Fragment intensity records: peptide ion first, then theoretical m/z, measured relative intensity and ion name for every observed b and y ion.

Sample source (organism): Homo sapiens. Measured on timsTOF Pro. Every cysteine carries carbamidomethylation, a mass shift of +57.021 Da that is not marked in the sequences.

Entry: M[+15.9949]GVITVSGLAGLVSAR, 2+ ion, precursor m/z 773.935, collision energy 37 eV
• 304.133=100.0 (b3)
• 417.217=71.6 (b4)
• 518.264=16.4 (b5)
• 602.362=69.4 (y6)
• 617.333=64.9 (b6)
• 673.399=71.6 (y7)
• 786.483=18.7 (y8)
• 843.505=19.4 (y9)
• 930.537=82.1 (y10)
• 945.507=34.3 (b10)
• 1029.605=35.1 (y11)
• 1130.653=6.7 (y12)
• 1243.737=47.0 (y13)

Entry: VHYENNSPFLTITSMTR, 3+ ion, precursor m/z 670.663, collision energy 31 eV
• 237.135=31.2 (b2)
• 379.167=24.4 (b6++)
• 400.198=14.0 (b3)
• 405.213=16.9 (y7++)
• 407.207=6.7 (y3)
• 422.683=12.9 (b7++)
• 471.209=13.2 (b8++)
• 494.239=30.5 (y4)
• 529.241=21.7 (b4)
• 544.743=23.3 (b9++)
• 583.816=17.9 (y10++)
• 595.287=100.0 (y5)
• 643.283=21.5 (b5)
• 651.809=22.3 (b11++)
• 708.351=12.1 (b12++)
• 708.371=53.6 (y6)
• 757.326=34.0 (b6)
• 809.419=94.9 (y7)
• 844.358=38.7 (b7)
• 922.503=20.3 (y8)
• 941.411=8.9 (b8)
• 1069.571=13.2 (y9)
• 1088.480=62.2 (b9)
• 1166.624=15.5 (y10)
• 1201.564=10.8 (b10)
• 1253.656=1.6 (y11)
• 1302.611=1.6 (b11)

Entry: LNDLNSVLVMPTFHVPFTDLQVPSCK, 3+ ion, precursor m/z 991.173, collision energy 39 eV
• 228.134=55.0 (b2)
• 307.143=78.0 (y2)
• 343.161=45.6 (b3)
• 394.175=53.9 (y3)
• 456.245=39.3 (b4)
• 491.228=53.9 (y4)
• 570.288=72.3 (b5)
• 590.297=33.0 (y5)
• 646.321=41.4 (y11++)
• 657.320=42.4 (b6)
• 756.389=65.4 (b7)
• 791.408=49.7 (b14++)
• 831.439=21.5 (y7)
• 840.943=47.6 (b15++)
• 936.969=38.7 (y16++)
• 968.541=53.9 (b9)
• 1002.490=100.0 (y17++)
• 1013.527=34.0 (b18++)
• 1052.024=61.3 (y18++)
• 1071.040=45.6 (b19++)
• 1099.582=45.0 (b10)
• 1108.566=81.2 (y19++)
• 1158.100=28.3 (y20++)
• 1191.612=18.8 (b21++)
• 1201.616=53.9 (y21++)
• 1258.637=70.2 (y22++)
• 1291.635=28.3 (y11)
• 1372.693=17.3 (y24++)

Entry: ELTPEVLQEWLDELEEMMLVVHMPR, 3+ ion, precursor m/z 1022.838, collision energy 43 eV
• 540.271=36.5 (y4)
• 570.277=41.0 (b5)
• 738.408=59.0 (y6)
• 851.492=42.3 (y7)
• 982.532=37.2 (y8)
• 1039.531=48.7 (b9)
• 1143.042=100.0 (y18++)
• 1199.584=48.1 (y19++)
• 1242.616=41.7 (y10)
• 1362.166=75.0 (y22++)

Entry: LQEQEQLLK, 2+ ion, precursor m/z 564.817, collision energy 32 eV
• 242.150=11.9 (b2)
• 260.197=10.1 (y2)
• 371.193=13.2 (b3)
• 373.281=20.9 (y3)
• 499.251=12.6 (b4)
• 501.340=19.4 (y4)
• 628.294=2.9 (b5)
• 630.382=30.5 (y5)
• 756.352=10.2 (b6)
• 758.441=20.7 (y6)
• 869.436=8.0 (b7)
• 887.483=100.0 (y7)
• 982.520=10.6 (b8)
• 1015.542=17.0 (y8)

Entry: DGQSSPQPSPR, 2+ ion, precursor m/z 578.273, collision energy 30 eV
• 388.146=66.4 (b4)
• 456.257=69.5 (y4)
• 584.315=79.7 (y5)
• 681.368=100.0 (y6)
• 768.400=60.9 (y7)
• 855.432=72.7 (y8)

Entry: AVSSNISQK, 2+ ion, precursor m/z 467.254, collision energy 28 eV
• 258.145=100.0 (b3)
• 275.171=68.0 (y2)
• 362.203=42.9 (y3)
• 475.287=41.7 (y4)
• 572.304=66.7 (b6)
• 589.330=58.3 (y5)
• 659.336=47.4 (b7)
• 676.362=42.9 (y6)
• 763.394=93.6 (y7)
• 787.394=48.7 (b8)

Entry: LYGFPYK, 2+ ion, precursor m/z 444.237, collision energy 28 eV
• 310.176=87.1 (y2)
• 407.229=100.0 (y3)
• 554.297=40.3 (y4)
• 611.319=99.3 (y5)
• 741.361=40.3 (b6)
• 774.382=66.2 (y6)

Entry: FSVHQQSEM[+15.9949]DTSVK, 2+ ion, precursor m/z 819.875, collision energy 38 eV
• 434.261=66.9 (y4)
• 471.235=40.7 (b4)
• 599.294=51.7 (b5)
• 727.352=83.9 (b6)
• 814.384=48.3 (b7)
• 825.366=37.3 (y7)
• 912.398=18.6 (y8)
• 943.427=38.1 (b8)
• 1040.456=54.2 (y9)
• 1205.489=100.0 (b10)

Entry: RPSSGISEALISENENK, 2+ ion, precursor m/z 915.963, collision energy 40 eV
• 504.241=100.0 (y4)
• 685.363=79.4 (b7)
• 720.316=25.0 (y6)
• 814.405=38.4 (b8)
• 833.400=79.4 (y7)
• 998.527=50.0 (b10)
• 1111.611=65.2 (b11)

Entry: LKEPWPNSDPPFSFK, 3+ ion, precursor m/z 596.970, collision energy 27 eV
• 361.697=44.4 (y6++)
• 376.211=42.2 (b6++)
• 528.282=15.1 (y4)
• 534.261=43.5 (b9++)
• 568.275=100.0 (y10++)
• 625.334=37.5 (y5)
• 654.361=53.5 (b5)
• 661.314=59.9 (y11++)
• 709.841=37.1 (y12++)
• 722.387=60.4 (y6)
• 751.414=33.6 (b6)
• 837.414=56.1 (y7)
• 838.409=35.4 (y14++)
• 924.446=36.2 (y8)
• 1038.489=37.9 (y9)
• 1067.516=27.6 (b9)

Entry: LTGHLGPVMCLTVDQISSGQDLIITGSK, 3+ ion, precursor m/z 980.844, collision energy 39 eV
• 392.214=45.2 (y4)
• 505.298=78.1 (y5)
• 522.303=31.5 (b5)
• 533.762=58.9 (b10++)
• 579.325=6.8 (b6)
• 590.304=97.3 (b11++)
• 618.382=62.3 (y6)
• 640.828=52.1 (b12++)
• 690.362=81.5 (b13++)
• 723.894=82.9 (y14++)
• 731.466=57.5 (y7)
• 747.876=98.6 (b14++)
• 775.446=65.8 (b8)
• 781.407=71.2 (y15++)
• 811.905=100.0 (b15++)
• 830.941=63.7 (y16++)
• 846.493=63.0 (y8)
• 868.447=82.9 (b16++)
• 906.487=40.4 (b9)
• 911.963=59.6 (b17++)
• 955.479=35.6 (b18++)
• 974.552=45.2 (y9)
• 983.990=19.2 (b19++)
• 1031.573=41.1 (y10)
• 1048.019=84.2 (b20++)
• 1066.517=30.8 (b10)
• 1105.533=37.7 (b21++)
• 1118.605=69.2 (y11)
• 1162.075=75.3 (b22++)
• 1179.601=63.7 (b11)
• 1205.637=85.6 (y12)
• 1210.114=65.8 (y23++)
• 1218.617=37.7 (b23++)
• 1266.656=15.1 (y24++)
• 1280.649=32.2 (b12)
• 1318.721=27.4 (y13)
• 1325.683=39.7 (b25++)
• 1561.807=74.0 (y15)

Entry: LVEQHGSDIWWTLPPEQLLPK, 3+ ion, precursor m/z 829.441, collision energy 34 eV
• 461.274=100.0 (y8++)
• 470.261=34.6 (b4)
• 583.285=68.1 (b10++)
• 598.392=15.1 (y5)
• 676.325=52.4 (b11++)
• 726.849=61.6 (b12++)
• 727.435=13.5 (y6)
• 751.373=49.2 (b7)
• 824.488=36.8 (y7)
• 866.400=27.6 (b8)
• 880.444=45.9 (b15++)
• 921.540=83.8 (y8)
• 979.484=32.4 (b9)
• 1034.625=39.5 (y9)
• 1135.672=35.7 (y10)
• 1165.564=45.9 (b10)
• 1321.751=56.2 (y11)
• 1351.643=6.5 (b11)
• 1452.691=31.9 (b12)
• 1565.775=20.0 (b13)